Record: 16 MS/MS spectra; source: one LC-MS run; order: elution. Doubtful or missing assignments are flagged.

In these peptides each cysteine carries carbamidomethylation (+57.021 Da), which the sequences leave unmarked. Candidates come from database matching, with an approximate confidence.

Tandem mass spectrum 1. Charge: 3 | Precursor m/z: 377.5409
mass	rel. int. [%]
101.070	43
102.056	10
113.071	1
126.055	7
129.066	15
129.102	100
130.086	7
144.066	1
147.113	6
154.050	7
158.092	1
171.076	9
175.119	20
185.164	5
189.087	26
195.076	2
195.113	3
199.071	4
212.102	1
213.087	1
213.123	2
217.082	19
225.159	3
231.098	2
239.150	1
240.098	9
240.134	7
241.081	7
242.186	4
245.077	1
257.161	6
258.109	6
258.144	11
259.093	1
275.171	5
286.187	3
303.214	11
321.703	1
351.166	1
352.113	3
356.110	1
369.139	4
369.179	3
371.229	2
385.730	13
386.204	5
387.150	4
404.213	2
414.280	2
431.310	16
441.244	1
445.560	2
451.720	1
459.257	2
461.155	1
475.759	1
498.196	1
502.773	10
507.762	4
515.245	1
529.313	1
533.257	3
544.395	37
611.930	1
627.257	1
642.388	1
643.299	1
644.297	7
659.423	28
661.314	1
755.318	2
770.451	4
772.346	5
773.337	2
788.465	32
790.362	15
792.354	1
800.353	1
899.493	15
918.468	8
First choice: VLKEQEEQK (prob. 0.90)
Modifications: none; Cleavages seen: 7 of 8; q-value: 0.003; Residues whose order the peaks leave open: V1-L2
Peak annotations: imm. Q at 101.070; imm. E at 102.056; y1-H2O at 129.102; y1-NH3 at 130.086; y1 at 147.113; a2 at 185.164; y2-H2O at 257.161; y2-NH3 at 258.144; y2 at 275.171; y3-H2O at 386.204; y3 at 404.213; y8-NH3++ at 507.762; y4-H2O at 515.245; y4 at 533.257; y5-H2O at 643.299; y5-NH3 at 644.297; y5 at 661.314; y6-H2O at 772.346; y6-NH3 at 773.337; y6 at 790.362; y7 at 918.468
Probable second peptide in the scan: GASEEDLKKR, charge 3, m/z 378.20; its peaks: b2 at 129.066; y1 at 175.119; y2 at 303.214; y3 at 431.310; y4 at 544.395; y5 at 659.423; y6 at 788.465

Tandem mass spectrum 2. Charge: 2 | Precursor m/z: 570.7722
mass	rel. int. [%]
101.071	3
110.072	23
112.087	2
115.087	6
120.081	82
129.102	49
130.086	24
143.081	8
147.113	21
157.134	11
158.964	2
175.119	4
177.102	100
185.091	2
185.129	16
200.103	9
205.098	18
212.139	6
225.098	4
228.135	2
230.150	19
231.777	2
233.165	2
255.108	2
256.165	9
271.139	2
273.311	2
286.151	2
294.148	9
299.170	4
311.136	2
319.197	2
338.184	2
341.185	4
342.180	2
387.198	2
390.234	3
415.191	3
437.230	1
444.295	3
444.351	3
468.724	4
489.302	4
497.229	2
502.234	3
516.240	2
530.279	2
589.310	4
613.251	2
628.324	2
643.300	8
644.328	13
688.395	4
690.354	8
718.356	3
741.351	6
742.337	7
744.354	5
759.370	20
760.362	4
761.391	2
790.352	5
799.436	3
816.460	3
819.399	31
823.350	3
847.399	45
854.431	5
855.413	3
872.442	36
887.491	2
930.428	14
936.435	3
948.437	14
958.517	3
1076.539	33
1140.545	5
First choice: GFIDREEM[+15.9949]K (prob. 0.99)
Modifications: oxidation on M8; Cleavages seen: 6 of 8; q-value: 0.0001; Residues whose order the peaks leave open: G1-F2, D4-R5
Peak annotations: imm. R-NH3 at 112.087; imm. F at 120.081; y1-H2O at 129.102; y1-NH3 at 130.086; y1 at 147.113; a2 at 177.102; b2 at 205.098; y2-CH4SO at 230.150; b5-H2O++ at 286.151; y2 at 294.148; b4-H2O at 415.191; y7++ at 468.724; b5 at 589.310; a6 at 690.354; b6 at 718.356; a7 at 819.399; y6 at 823.350; b7 at 847.399; y7-CH4SO at 872.442; b8-CH4SO at 930.428; y7 at 936.435

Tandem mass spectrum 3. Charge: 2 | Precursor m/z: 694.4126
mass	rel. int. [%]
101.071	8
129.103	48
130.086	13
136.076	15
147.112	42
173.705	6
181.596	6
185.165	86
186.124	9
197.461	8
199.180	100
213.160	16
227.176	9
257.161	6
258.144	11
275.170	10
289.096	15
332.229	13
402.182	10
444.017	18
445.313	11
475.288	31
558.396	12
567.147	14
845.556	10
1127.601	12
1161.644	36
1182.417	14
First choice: IISDNSSILIGKK (prob. 0.99)
Modifications: none; Cleavages seen: 6 of 12; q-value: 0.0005; Residues whose order the peaks leave open: S3-N5, S6-I8, G11-K12
Peak annotations: y1-H2O at 129.103; y1-NH3 at 130.086; y1 at 147.112; int. GK at 186.124; a2 at 199.180; b2 at 227.176; y3 at 332.229; y4 at 445.313; y5 at 558.396; y8 at 845.556; y11 at 1161.644

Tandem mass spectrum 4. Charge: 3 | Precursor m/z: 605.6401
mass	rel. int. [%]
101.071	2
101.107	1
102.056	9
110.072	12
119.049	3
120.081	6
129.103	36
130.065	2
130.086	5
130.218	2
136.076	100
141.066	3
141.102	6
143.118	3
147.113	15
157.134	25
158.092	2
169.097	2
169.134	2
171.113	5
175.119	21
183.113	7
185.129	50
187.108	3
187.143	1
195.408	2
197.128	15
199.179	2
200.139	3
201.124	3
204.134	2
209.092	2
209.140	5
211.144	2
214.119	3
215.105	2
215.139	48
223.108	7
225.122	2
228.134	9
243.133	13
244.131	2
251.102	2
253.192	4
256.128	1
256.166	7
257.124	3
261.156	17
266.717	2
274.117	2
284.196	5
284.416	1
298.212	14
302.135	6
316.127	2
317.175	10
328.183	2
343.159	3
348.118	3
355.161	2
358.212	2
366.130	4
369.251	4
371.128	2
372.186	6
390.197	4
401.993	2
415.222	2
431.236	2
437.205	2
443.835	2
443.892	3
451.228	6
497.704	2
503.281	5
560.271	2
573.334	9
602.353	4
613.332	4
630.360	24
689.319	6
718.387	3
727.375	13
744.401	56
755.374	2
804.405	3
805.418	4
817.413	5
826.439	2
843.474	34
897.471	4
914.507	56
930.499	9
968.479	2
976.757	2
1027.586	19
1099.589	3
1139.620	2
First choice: LNDWEAGVLKEEQQR (prob. 0.90)
Modifications: none; Cleavages seen: 8 of 14; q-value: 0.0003; Residues whose order the peaks leave open: L1-N2, W4-V8
Peak annotations: imm. Q at 101.071; imm. K at 101.107; imm. E at 102.056; y1-NH3 at 158.092; y1 at 175.119; a2 at 200.139; b2 at 228.134; b3 at 343.159; y3 at 431.236; y4 at 560.271; y5 at 689.319; y6 at 817.413; y7 at 930.499; y10-H2O at 1139.620
Probable second peptide in the scan: LAIAVNGPTSLR, charge 2, m/z 606.36; its peaks: b2 at 185.129; b3 at 298.212; b4 at 369.251; y5 at 573.334; y6 at 630.360; y7 at 744.401; y9 at 914.507; y10 at 1027.586

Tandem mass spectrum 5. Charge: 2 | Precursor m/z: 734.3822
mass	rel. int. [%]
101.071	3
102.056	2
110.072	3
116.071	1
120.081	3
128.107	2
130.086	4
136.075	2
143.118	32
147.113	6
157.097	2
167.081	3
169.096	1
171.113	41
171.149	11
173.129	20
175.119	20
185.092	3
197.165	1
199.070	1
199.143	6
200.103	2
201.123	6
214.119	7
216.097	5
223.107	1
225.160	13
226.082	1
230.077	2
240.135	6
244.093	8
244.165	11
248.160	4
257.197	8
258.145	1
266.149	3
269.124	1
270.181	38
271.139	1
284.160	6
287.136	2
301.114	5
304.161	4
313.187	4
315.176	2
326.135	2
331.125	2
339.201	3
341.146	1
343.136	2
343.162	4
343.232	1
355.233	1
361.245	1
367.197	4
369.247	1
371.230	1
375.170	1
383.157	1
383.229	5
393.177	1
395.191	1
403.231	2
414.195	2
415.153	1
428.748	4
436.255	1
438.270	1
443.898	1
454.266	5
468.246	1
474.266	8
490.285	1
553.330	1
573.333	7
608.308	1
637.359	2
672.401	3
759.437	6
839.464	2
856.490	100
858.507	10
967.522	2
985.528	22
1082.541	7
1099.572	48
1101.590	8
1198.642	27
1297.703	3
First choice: GSIAQM[+15.9949]QVFEITK (prob. 0.90)
Modifications: oxidation on M6; Cleavages seen: 6 of 12; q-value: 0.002; Residues whose order the peaks leave open: G1-I3, A4-V8
Peak annotations: imm. Q at 101.071; imm. E at 102.056; imm. F at 120.081; y1-NH3 at 130.086; y1 at 147.113; b3-H2O at 240.135; y2 at 248.160; b3 at 258.145; y3-H2O at 343.232; y3 at 361.245; y4 at 490.285; y5 at 637.359
Probable second peptide in the scan: GIVVNEPSVVAVER, charge 2, m/z 734.41; its peaks: b2 at 171.113; y1 at 175.119; b3 at 270.181; y2 at 304.161; b4 at 369.247; y3 at 403.231; y4 at 474.266; y5 at 573.333; y6 at 672.401; y7 at 759.437; y8 at 856.490; y9 at 985.528; y10 at 1099.572; y11 at 1198.642

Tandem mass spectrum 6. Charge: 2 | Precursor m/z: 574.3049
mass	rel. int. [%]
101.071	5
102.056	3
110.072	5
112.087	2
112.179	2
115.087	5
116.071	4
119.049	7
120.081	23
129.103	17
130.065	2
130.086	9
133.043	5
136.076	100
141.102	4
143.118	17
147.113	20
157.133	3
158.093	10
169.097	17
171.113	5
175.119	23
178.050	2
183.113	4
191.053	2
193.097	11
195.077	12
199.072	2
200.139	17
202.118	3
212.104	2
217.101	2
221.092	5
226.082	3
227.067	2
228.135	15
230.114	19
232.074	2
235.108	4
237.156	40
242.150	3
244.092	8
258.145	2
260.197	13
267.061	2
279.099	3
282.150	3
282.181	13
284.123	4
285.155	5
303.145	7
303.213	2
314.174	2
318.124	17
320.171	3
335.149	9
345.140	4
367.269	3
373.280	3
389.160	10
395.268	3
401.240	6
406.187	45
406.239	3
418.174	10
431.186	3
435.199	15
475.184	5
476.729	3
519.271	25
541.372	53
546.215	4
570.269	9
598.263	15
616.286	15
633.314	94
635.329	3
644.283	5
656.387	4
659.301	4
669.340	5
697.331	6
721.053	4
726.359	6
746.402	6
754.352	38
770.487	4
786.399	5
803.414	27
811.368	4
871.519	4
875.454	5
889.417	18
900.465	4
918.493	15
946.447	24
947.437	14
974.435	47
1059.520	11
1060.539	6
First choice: TQDFDPAILK (prob. 0.99)
Modifications: none; Cleavages seen: 6 of 9; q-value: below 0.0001; Residues whose order the peaks leave open: T1-Q2, F4-D5, P6-A7
Peak annotations: imm. Q at 101.071; imm. F at 120.081; y1-H2O at 129.103; y1-NH3 at 130.086; y1 at 147.113; a2 at 202.118; b2-H2O at 212.104; b2 at 230.114; y2 at 260.197; b3 at 345.140; y3 at 373.280; b4-NH3 at 475.184; y5 at 541.372; y8 at 918.493
Probable second peptide in the scan: YRDYVGYGINLACR, charge 3, m/z 573.95; its peaks: y1 at 175.119; b2 at 320.171; y2 at 335.149; y3 at 406.187; b3 at 435.199; y4 at 519.271; b4 at 598.263; y5 at 633.314; b5 at 697.331; y6 at 746.402; b6 at 754.352; y7 at 803.414; b8 at 974.435

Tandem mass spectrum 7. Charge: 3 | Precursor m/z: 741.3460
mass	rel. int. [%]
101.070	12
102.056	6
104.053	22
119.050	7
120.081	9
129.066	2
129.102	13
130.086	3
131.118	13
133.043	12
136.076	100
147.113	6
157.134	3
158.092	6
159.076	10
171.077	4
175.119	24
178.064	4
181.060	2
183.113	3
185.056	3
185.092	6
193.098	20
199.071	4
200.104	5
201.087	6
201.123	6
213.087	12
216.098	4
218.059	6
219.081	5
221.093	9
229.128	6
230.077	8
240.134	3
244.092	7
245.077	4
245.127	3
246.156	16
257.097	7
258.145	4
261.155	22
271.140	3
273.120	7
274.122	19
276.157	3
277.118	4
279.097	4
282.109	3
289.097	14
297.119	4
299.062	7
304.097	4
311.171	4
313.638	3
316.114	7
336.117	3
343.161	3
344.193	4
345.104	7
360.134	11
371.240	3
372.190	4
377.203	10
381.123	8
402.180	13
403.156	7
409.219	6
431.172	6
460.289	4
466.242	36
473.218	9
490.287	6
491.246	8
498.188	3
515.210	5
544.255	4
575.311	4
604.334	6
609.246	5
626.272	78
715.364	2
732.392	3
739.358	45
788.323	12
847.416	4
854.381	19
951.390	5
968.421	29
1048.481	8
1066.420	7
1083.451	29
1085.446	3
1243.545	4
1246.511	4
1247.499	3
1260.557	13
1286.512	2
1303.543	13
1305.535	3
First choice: SAGGVEFLSNPDSNDQNLTEK (prob. 0.90)
Modifications: none; Cleavages seen: 13 of 20; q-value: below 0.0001; Residues whose order the peaks leave open: S1-A2, E6-N10, P11-D12, S13-N14
Peak annotations: imm. Q at 101.070; imm. E at 102.056; imm. F at 120.081; y1-H2O at 129.102; y1-NH3 at 130.086; y1 at 147.113; b2 at 159.076; b3 at 216.098; a4 at 245.127; y2-H2O at 258.145; b4 at 273.120; y2 at 276.157; a5 at 344.193; b5 at 372.190; y3 at 377.203; y4 at 490.287; y5 at 604.334; y6-NH3 at 715.364; y6 at 732.392; y7 at 847.416; y9 at 1048.481; b13-H2O at 1243.545; y11 at 1260.557
Probable second peptide in the scan: LCQAAEDMGYDNDICGYAR, charge 3, m/z 741.30; its peaks: y1 at 175.119; y2 at 246.156; b2 at 274.122; b3 at 402.180; y3 at 409.219; y4 at 466.242; b4 at 473.218; b5 at 544.255; y5 at 626.272; y6 at 739.358; b7 at 788.323; y7 at 854.381; y8 at 968.421; y9 at 1083.451; y10 at 1246.511; y11 at 1303.543

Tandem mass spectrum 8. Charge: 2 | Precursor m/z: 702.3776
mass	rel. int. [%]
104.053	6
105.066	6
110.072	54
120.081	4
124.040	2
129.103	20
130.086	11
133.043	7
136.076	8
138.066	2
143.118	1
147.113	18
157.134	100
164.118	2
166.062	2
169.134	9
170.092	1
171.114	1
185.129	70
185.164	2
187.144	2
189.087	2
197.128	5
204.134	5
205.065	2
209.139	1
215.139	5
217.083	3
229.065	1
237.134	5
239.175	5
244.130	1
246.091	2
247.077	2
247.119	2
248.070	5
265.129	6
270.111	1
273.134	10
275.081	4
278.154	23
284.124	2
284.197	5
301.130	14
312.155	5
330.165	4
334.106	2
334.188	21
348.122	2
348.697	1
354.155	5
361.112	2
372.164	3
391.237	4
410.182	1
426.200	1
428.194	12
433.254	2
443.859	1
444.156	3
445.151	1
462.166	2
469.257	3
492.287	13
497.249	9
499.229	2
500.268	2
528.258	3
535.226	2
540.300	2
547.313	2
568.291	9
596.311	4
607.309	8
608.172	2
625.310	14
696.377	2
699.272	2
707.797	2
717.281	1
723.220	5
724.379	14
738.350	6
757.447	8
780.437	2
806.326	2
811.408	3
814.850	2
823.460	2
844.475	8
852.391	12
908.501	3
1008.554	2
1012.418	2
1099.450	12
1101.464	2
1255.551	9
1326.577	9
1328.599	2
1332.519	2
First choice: IGM[+15.9949]ELSPLTLEGK (prob. 0.90)
Modifications: oxidation on M3; Cleavages seen: 6 of 12; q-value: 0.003; Residues whose order the peaks leave open: I1-G2, M3-L5, P7-L8, T9-E11
Peak annotations: imm. M at 104.053; y1-H2O at 129.103; y1-NH3 at 130.086; a2 at 143.118; y1 at 147.113; b2 at 171.114; y2 at 204.134; y5 at 547.313; y7 at 757.447; y8 at 844.475
Probable second peptide in the scan: AIVPVHYAGVSCNMDTIMK, charge 3, m/z 702.68; its peaks: b2 at 185.129; y2 at 278.154; b3 at 284.197; y3 at 391.237; y4 at 492.287; y5 at 607.309; y6 at 738.350; b7 at 780.437; y7 at 852.391; b9 at 908.501; y11 at 1255.551

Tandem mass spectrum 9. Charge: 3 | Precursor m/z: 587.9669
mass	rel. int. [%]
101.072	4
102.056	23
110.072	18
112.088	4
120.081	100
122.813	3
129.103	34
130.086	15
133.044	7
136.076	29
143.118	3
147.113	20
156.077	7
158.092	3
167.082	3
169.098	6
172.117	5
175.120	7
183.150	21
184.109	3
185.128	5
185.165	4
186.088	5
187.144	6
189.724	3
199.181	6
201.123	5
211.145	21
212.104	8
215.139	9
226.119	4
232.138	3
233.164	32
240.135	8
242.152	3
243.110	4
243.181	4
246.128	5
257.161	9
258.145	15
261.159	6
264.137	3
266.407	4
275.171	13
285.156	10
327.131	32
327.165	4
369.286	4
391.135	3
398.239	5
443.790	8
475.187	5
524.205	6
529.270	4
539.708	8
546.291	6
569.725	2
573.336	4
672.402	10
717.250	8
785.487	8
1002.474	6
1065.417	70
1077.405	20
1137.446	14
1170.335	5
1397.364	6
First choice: LFPNDCTEIVNAIQK (prob. 0.90)
Modifications: only the fixed ones; Cleavages seen: 6 of 14; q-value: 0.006; Residues whose order the peaks leave open: L1-F2, P3-E8, N11-I13
Peak annotations: imm. Q at 101.072; imm. E at 102.056; imm. F at 120.081; y1-H2O at 129.103; y1-NH3 at 130.086; imm. C(cam) at 133.044; y1 at 147.113; a2 at 233.164; y2-H2O at 257.161; y2-NH3 at 258.145; b2 at 261.159; y2 at 275.171; int. VNA at 285.156; int. PND at 327.131; int. IVNA at 398.239; y5 at 573.336; y6 at 672.402; int. PNDCTE at 717.250; y7 at 785.487

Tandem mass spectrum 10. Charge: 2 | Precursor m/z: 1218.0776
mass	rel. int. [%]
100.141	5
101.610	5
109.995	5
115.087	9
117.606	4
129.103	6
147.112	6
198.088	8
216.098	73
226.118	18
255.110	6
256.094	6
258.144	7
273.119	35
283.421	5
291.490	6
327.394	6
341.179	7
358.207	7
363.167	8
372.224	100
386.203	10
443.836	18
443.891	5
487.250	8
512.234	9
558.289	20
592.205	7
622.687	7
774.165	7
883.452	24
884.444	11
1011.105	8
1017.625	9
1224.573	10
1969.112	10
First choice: NTGIQSFITGQEEM[+15.9949]PDIADPQK (prob. 0.90)
Modifications: oxidation on M14; Cleavages seen: 8 of 21; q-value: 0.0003; Residues whose order the peaks leave open: N1-T2, Q5-M14, P15-I17, P20-Q21
Peak annotations: y1-H2O at 129.103; y1 at 147.112; b2-H2O at 198.088; b2 at 216.098; int. PQ at 226.118; b3-H2O at 255.110; b3-NH3 at 256.094; y2-NH3 at 258.144; b3 at 273.119; a4 at 358.207; int. QSF at 363.167; y3 at 372.224; b4 at 386.203; y4 at 487.250; int. PDIAD at 512.234; y5 at 558.289; y8 at 883.452; y11-CH4SO at 1224.573

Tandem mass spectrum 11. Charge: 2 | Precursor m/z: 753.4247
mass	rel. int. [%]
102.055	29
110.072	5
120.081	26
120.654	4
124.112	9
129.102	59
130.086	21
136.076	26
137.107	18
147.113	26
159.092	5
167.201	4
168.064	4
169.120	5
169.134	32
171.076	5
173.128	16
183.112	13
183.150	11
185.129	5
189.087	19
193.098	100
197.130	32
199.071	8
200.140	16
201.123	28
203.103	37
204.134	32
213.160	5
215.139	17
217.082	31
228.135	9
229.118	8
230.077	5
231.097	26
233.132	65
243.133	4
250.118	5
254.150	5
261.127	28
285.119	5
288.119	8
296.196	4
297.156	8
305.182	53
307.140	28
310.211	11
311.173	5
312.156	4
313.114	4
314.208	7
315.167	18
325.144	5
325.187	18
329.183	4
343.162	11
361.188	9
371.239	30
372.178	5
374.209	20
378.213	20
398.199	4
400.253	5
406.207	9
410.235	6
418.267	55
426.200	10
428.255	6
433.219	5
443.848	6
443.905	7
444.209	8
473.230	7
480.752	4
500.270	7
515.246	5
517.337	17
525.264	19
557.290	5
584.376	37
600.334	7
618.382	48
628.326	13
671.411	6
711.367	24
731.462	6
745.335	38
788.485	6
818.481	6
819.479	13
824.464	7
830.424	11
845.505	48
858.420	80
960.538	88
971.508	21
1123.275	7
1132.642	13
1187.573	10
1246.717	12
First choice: M[+15.9949]LLSNIFSPLNIK (prob. 0.90)
Modifications: oxidation on M1; Cleavages seen: 6 of 12; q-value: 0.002; Residues whose order the peaks leave open: M1-L2, S4-I6, P9-I12
Peak annotations: imm. F at 120.081; y1-H2O at 129.102; y1-NH3 at 130.086; y1 at 147.113; b2-CH4SO at 197.130; a2 at 233.132; b2 at 261.127; b3-CH4SO at 310.211; b3 at 374.209; y5 at 584.376; y6 at 671.411; y7 at 818.481; y10 at 1132.642
Probable second peptide in the scan: TEGAKEEIISEIDGGITVLTGK, charge 3, m/z 754.07; its peaks: y2 at 204.134; b2 at 231.097; b3 at 288.119; y3 at 305.182; y4 at 418.267; y5 at 517.337; y6 at 618.382; b7 at 745.335; y8 at 788.485; y9 at 845.505; b8 at 858.420; y10 at 960.538; b9 at 971.508; b11 at 1187.573

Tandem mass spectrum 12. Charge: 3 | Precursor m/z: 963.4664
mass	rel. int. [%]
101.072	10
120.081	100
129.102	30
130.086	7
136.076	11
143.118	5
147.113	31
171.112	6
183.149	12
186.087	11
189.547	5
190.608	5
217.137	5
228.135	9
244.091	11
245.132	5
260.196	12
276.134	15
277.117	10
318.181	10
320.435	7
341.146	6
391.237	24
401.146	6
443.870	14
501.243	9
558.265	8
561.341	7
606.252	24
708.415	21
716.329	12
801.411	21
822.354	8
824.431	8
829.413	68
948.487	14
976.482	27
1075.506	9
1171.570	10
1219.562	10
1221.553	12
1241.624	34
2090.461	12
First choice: TRNEGTGLFQDSGQGVAAFEDFGIMLK (prob. 0.90)
Modifications: none; Cleavages seen: 12 of 26; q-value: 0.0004; Residues whose order the peaks leave open: T1-E4, T6-G7, Q10-D11, S12-V16, A17-D21, G23-I24
Peak annotations: imm. Q at 101.072; imm. F at 120.081; y1-H2O at 129.102; y1-NH3 at 130.086; int. GL-CO at 143.118; y1 at 147.113; int. GL at 171.112; int. GQ at 186.087; int. IM-CO at 217.137; int. GVA at 228.135; int. NE at 244.091; int. IM at 245.132; y2 at 260.196; int. FQ at 276.134; int. FE at 277.117; int. GLF at 318.181; y3 at 391.237; b4 at 501.243; b5 at 558.265; y5 at 561.341; y6 at 708.415; b7 at 716.329; b8 at 829.413; a9 at 948.487; b9 at 976.482; b11 at 1219.562; y11 at 1241.624

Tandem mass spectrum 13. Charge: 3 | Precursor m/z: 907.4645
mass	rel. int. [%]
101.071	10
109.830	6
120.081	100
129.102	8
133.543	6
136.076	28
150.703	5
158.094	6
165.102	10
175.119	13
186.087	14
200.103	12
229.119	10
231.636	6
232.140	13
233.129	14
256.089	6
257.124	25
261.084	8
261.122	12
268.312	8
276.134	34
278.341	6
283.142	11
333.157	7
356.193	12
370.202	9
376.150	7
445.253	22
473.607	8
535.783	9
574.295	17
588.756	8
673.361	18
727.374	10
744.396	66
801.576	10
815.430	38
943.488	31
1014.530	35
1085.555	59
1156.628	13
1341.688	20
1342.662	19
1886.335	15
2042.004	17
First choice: FQLNAAVIDPYFGQAAAQAAVENVGR (prob. 0.99)
Modifications: none; Cleavages seen: 12 of 25; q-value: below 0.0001; Residues whose order the peaks leave open: F1-Q2, L3-A5, A6-V7, I8-F12, G13-A15, V21-E22, N23-V24
Peak annotations: imm. Q at 101.071; imm. F at 120.081; imm. Y at 136.076; y1-NH3 at 158.094; y1 at 175.119; int. NA at 186.087; int. QA at 200.103; int. ID at 229.119; y2 at 232.140; int. PY-CO at 233.129; int. NAA at 257.124; int. PY at 261.122; b2 at 276.134; int. FGQ at 333.157; int. QLN at 356.193; int. DPY at 376.150; y4 at 445.253; b5 at 574.295; y6 at 673.361; b7-NH3 at 727.374; b7 at 744.396; y8 at 815.430; y9 at 943.488; y10 at 1014.530; y11 at 1085.555; y14 at 1341.688

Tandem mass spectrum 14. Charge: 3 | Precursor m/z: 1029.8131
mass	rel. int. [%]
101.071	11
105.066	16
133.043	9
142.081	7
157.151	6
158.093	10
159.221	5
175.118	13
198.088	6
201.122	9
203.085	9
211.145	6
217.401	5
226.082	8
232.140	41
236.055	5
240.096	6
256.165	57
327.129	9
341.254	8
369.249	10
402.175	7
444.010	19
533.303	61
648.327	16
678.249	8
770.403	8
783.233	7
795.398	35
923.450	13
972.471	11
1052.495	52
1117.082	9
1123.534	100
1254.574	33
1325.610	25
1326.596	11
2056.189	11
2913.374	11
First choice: AAILQCLSDISSCSQQAMAEQFDSTLGR (prob. 0.90)
Modifications: only the fixed ones; Cleavages seen: 13 of 27; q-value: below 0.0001; Residues whose order the peaks leave open: A1-I3, Q5-D9, I10-Q16, S24-L26
Peak annotations: imm. Q at 101.071; imm. C(cam) at 133.043; y1-NH3 at 158.093; y1 at 175.118; int. LS at 201.122; int. AM at 203.085; y2 at 232.140; b3 at 256.165; a4 at 341.254; b4 at 369.249; y5 at 533.303; y6 at 648.327; y7 at 795.398; y8 at 923.450; b9 at 972.471; y9 at 1052.495; y10 at 1123.534; y11 at 1254.574; y12 at 1325.610

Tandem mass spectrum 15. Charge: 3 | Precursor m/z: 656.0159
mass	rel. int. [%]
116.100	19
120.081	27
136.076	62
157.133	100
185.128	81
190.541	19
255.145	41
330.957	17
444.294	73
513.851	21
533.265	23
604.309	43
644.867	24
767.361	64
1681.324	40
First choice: ALAIDDFLQIVYASSSPR (prob. 0.60)
Peak annotations: imm. F at 120.081; imm. Y at 136.076; a2 at 157.133; b2 at 185.128; y2-NH3 at 255.145; y5 at 533.265; y6 at 604.309; y7 at 767.361

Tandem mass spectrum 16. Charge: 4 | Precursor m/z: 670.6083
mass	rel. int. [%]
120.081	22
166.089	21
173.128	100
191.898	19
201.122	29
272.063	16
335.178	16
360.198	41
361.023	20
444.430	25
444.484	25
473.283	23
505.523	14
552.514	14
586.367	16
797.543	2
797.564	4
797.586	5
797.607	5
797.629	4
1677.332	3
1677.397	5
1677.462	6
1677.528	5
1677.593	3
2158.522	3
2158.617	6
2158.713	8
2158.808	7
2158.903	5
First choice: SLESGYIANINSM[+15.9949]ELGILATLLGAGR (prob. 0.60)
Peak annotations: a2 at 173.128; b2 at 201.122; y4 at 360.198; y5 at 473.283; y6 at 586.367

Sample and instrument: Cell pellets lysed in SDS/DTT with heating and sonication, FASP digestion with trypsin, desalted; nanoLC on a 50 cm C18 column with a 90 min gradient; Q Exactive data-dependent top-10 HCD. The sample: material: cell pellet. Peptides were generated by digestion with trypsin. MS instrument: Q Exactive.